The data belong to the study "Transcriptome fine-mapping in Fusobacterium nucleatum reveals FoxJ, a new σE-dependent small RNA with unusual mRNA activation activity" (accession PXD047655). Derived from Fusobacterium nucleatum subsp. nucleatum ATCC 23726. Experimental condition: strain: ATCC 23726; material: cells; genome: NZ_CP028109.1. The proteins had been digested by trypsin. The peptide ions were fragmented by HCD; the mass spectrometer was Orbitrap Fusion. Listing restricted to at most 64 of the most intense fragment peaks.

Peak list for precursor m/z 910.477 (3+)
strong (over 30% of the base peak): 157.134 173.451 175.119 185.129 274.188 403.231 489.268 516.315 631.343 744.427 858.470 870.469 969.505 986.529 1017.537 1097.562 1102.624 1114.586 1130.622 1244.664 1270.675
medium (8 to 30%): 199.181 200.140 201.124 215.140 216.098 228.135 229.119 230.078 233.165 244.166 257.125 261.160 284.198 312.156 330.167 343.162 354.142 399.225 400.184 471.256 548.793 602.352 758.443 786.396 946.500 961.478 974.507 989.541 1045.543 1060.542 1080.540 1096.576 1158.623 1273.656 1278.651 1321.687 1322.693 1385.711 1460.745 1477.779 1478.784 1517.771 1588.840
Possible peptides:
1. AIVDISRDFLNTNGVQQNIDIEVR 0.99
Formula: C117H193N35O40 | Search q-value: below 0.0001 | Measured neutral mass: 2728.409 Da | Residues the ladder does not order: A1-I2, I5-D8, T12-N13, G14-V15
Ions assigned:
175.119,y(1)
274.188,y(2)
403.231,y(3)
516.315,y(4)
631.343,y(5)
744.427,y(6)
858.470,y(7)
986.529,y(8)
1114.586,y(9)
1270.675,y(11)
185.129,b(2)
284.198,b(3)
399.225,b(4)
870.469,b(8)
1017.537,b(9)
1130.622,b(10)
1244.664,b(11)
969.505,y(8)-NH3
1096.576,y(9)-H2O
1097.562,y(9)-NH3
548.793,y(9)-H2O++
157.134,a(2)
989.541,a(9)
1102.624,a(10)
200.140,int(LN-CO)
201.124,int(IS)
216.098,int(NT)
228.135,int(LN)
229.119,int(DI)
233.165,int(FL-CO)
257.125,int(QQ)
261.160,int(FL)
343.162,int(NID)